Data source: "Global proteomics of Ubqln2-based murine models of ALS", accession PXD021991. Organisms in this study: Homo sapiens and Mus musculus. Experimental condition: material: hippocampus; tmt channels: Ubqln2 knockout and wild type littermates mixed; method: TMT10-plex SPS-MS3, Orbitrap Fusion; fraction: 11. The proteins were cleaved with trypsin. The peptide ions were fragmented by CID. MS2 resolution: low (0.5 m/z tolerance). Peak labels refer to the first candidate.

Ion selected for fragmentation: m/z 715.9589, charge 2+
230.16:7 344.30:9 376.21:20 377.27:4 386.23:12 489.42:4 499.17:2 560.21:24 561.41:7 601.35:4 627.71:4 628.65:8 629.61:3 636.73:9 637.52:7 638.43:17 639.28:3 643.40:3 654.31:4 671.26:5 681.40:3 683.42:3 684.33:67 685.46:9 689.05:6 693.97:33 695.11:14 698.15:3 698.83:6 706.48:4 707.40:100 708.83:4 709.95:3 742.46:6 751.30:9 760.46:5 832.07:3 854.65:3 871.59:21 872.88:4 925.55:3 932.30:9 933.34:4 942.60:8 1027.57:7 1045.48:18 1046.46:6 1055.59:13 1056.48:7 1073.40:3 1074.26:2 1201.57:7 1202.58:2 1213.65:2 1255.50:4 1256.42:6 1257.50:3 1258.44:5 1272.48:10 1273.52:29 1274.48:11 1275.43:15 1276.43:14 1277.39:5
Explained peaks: 376.21 = y1 +K(tmt) | 489.42 = y2 +L | 560.21 = y3 +A | 760.46 = y5 +AE | 932.30 = y7 +TA | 1045.48 = y8 +I | 386.23 = b1 +(tmt)-R | 499.17 = b2 +I | 871.59 = b6 | 942.60 = b7 +A | 1055.59 = b8 +L | 654.31 = b4-NH3 | 925.55 = b7-NH3 | 643.40 = a4 | 377.27 = y1 isotope | 933.34 = y7 isotope | 1046.46 = y8 isotope | 1056.48 = b8 isotope
ID: (tmt)-RITAAEALK(tmt)
Assignment confidence: very high
Runners-up: none
Theoretical neutral mass: 1429.9022 Da
Error: +0.7 ppm
Explained intensity: 26%
Bonds covered: 6 of 8
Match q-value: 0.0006